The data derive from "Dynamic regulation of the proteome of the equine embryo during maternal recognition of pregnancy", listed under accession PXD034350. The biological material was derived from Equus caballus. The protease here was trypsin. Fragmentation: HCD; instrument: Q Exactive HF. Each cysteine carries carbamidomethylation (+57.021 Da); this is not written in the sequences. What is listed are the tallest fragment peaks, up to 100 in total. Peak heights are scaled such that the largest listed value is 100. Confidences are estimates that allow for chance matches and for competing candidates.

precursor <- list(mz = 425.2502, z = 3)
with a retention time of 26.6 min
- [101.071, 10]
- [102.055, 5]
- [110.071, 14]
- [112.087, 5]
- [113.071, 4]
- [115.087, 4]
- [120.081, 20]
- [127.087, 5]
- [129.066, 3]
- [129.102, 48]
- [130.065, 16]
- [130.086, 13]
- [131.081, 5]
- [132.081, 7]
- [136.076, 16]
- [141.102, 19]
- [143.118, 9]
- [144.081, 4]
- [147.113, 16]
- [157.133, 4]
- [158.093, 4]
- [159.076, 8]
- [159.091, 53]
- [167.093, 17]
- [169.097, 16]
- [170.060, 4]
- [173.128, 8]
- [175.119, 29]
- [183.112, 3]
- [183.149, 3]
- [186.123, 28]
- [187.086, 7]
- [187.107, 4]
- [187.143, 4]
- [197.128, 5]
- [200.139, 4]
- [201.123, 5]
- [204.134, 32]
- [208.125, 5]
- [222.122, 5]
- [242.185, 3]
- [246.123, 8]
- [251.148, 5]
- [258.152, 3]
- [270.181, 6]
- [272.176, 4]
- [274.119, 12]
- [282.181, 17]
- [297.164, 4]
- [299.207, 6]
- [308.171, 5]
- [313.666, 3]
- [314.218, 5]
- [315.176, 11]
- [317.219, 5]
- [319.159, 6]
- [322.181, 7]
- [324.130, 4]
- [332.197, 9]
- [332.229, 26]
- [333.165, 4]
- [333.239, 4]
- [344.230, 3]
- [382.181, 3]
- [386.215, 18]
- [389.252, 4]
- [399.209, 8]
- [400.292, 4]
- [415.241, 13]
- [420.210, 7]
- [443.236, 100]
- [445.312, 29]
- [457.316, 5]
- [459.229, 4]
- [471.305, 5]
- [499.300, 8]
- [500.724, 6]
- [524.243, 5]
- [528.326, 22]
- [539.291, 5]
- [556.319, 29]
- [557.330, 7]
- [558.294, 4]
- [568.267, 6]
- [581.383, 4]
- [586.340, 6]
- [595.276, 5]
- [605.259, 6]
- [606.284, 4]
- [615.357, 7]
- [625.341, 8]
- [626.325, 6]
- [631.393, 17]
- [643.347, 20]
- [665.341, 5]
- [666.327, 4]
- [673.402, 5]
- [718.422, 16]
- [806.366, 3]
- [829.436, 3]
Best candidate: RQASLSQSIRK (95%)
Precursor error: +2.0 ppm | Matched intensity: 36% | Cleavages seen: 5 of 10 | Species: Equus caballus | Order taken from the database: R1-S4, S8-R10
Marked peaks: 147.113: y1+, 631.393: y5+, 718.422: y6+, 443.236: b4+, 222.122: b4++, 556.319: b5+, 643.347: b6+, 322.181: b6++, 386.215: b7++, 129.102: y1-H2O+, 130.086: y1-NH3+, 200.139: y3-NH3++, 539.291: b5-NH3+, 625.341: b6-H2O+, 626.325: b6-NH3+, 313.666: b6-NH3++, 415.241: a4+, 528.326: a5+, 615.357: a6+, 101.071: imm(Q), 112.087: imm(R-NH3)